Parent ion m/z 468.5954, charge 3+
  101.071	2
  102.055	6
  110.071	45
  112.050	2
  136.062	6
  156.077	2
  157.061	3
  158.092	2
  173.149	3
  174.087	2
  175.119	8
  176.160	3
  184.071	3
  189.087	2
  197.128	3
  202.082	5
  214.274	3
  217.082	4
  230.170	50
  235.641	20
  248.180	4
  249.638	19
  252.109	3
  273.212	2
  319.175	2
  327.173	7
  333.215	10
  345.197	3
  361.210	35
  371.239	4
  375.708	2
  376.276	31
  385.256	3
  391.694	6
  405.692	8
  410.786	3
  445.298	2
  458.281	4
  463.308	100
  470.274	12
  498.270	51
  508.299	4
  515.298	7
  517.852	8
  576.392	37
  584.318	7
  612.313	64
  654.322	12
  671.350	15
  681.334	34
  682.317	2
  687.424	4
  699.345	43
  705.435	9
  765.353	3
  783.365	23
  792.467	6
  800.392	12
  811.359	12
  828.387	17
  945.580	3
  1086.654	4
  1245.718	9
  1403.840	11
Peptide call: [+229.1629]-MHNSEISK[+229.1629]
Confidence: 99%
Molecular formula: C54[13C]8H104N14[15N]2O18S
Mass error: -0.0 ppm
Matched intensity: 78%
Bonds covered: 7 of 7
Precursor neutral mass: 1402.764 Da
Residues whose order the peaks leave open: none
Annotation:
102.055 Imm-E
110.071 Imm-H
174.087 NS-CO internal
184.071 NS-H2O internal
189.087 SE-CO internal
202.082 NS internal
217.082 SE internal
230.170 intact tag
249.638 b2++
252.109 HN internal
333.215 a1+
361.210 b1+
376.276 y1+
405.692 b5-H2O++
445.298 y2-H2O+
463.308 y2+
470.274 a2+
498.270 b2+
576.392 y3+
584.318 a3+
612.313 b3+
671.350 a4+
681.334 b4-H2O+
682.317 b4-NH3+
687.424 y4-H2O+
699.345 b4+
705.435 y4+
792.467 y5+
800.392 a5+
811.359 b5-NH3+
828.387 b5+

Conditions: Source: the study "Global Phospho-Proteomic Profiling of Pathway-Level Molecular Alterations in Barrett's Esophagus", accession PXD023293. This sample is of Homo sapiens origin. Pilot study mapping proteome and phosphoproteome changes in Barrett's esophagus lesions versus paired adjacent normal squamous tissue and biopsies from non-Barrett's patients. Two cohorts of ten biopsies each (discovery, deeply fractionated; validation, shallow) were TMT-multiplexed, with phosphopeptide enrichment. Sample conditions: material: esophageal biopsy; multiplexed: Barrett's esophagus, paired adjacent normal and non-Barrett's control biopsies. The proteins were cleaved with trypsin. MS used: Q Exactive HF-X. The software merged each recognised isotope cluster into one peak at charge 1.